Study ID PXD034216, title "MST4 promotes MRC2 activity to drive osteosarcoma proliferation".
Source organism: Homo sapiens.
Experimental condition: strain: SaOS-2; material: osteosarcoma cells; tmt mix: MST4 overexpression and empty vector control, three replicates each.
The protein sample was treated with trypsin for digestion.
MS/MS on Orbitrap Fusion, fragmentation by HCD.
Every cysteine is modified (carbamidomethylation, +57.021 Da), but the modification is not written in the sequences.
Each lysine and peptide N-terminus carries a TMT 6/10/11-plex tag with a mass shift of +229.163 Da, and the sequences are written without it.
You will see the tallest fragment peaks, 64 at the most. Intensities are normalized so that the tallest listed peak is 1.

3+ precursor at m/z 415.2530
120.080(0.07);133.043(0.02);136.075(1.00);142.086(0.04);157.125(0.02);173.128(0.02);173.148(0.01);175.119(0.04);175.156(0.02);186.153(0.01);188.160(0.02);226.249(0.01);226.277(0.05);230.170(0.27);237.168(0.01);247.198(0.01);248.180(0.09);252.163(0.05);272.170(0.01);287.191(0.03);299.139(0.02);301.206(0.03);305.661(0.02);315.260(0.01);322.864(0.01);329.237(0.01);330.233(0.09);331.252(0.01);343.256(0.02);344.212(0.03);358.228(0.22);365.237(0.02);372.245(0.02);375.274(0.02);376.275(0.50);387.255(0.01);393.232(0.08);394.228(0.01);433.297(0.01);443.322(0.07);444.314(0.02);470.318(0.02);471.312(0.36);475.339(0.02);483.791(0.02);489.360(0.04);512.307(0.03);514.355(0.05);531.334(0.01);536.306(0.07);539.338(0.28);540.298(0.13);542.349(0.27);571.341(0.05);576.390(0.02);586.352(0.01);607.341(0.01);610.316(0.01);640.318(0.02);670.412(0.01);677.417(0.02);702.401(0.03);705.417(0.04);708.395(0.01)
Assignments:
| m/z | ion |
|---|---|
| 376.275 | y1 +K |
| 539.338 | y2 +Y |
| 702.401 | y3 +Y |
| 287.191 | b1 +G |
| 358.228 | b2 +A |
| 471.312 | b3 +L |
| 542.349 | b4 +A |
| 705.417 | b5 +Y |
| 330.233 | a2 |
| 514.355 | a4 |
| 677.417 | a5 |
| 136.075 | imm Y |
| 230.170 | intact tag |
Assignment: GALAYYK (firm, 98%)
Modified residues: only the fixed ones
Elemental formula: C54[13C]8H96N10[15N]2O14
Monoisotopic mass: 1242.7378 Da
Intensity explained: 69%
Bond coverage: 6 of 6
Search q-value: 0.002
From protein: RNA polymerase-associated protein CTR9 homolog (CTR9, Q6PD62)
Organism: Homo sapiens
Stretches of unproven order: none